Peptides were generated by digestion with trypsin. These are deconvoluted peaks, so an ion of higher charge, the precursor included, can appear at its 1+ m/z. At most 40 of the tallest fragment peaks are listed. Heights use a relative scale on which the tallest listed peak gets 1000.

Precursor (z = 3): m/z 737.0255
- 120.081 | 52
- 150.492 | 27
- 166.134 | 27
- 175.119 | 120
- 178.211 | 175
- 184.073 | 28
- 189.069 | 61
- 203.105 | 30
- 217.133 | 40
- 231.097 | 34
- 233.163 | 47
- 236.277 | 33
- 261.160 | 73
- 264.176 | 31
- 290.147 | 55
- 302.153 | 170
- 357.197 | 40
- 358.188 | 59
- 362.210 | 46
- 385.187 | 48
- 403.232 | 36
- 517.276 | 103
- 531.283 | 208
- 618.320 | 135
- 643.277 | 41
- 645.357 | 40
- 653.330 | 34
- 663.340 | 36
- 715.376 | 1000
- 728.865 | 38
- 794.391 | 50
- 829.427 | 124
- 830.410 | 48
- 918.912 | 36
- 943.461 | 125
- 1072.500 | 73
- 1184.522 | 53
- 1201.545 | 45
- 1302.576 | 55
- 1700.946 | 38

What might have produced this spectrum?
MGLMTFLLTEENNPTNLDR
ID confidence: 99%

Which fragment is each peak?
* 120.081 = F immonium
* 175.119 = y1
* 189.069 = b2
* 231.097 = internal TE
* 233.163 = internal FL-28
* 261.160 = internal FL
* 290.147 = y2
* 302.153 = b3
* 358.188 = y6^2+
* 362.210 = internal TFL
* 403.232 = y3
* 517.276 = y4
* 618.320 = y5
* 643.277 = y11-17^2+
* 715.376 = y6
* 794.391 = b7
* 829.427 = y7
* 943.461 = y8
* 1072.500 = y9
* 1184.522 = y10-17
* 1201.545 = y10
* 1302.576 = y11